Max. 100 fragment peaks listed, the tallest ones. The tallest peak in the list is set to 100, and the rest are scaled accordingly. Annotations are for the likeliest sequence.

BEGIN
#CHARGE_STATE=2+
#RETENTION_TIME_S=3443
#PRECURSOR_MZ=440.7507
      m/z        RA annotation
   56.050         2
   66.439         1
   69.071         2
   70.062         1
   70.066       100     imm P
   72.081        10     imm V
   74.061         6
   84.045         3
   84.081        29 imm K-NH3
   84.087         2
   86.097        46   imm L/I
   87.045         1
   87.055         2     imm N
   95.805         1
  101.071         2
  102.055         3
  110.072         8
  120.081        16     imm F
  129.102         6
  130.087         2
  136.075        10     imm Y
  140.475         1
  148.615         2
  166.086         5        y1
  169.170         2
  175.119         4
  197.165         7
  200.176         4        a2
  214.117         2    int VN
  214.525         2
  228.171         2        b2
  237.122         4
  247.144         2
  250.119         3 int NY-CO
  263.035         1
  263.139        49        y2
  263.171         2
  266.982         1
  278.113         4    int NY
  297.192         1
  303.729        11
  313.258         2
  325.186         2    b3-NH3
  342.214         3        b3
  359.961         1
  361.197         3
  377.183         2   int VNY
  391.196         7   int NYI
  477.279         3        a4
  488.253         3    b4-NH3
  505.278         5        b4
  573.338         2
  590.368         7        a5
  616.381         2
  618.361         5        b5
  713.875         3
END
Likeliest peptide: KVNYIPF
Est. probability: 0.95
Modifications: none; Molecular formula: C44H65N9O10; Calculated mass: 879.4854 Da; Intensity explained: 77%; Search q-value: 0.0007; Specificity: one end was not made by the enzyme

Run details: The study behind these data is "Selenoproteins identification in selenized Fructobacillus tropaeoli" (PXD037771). Sample organism: Fructobacillus tropaeoli. Experimental condition: strain: CRL 2034; material: cell-free extract; medium: MRSf; time: 24 h growth; extract: size-exclusion chromatography selenium peak fraction, trypsin digest. Protease used: trypsin. Peptides were fragmented with HCD and the spectra were recorded on Q Exactive HF.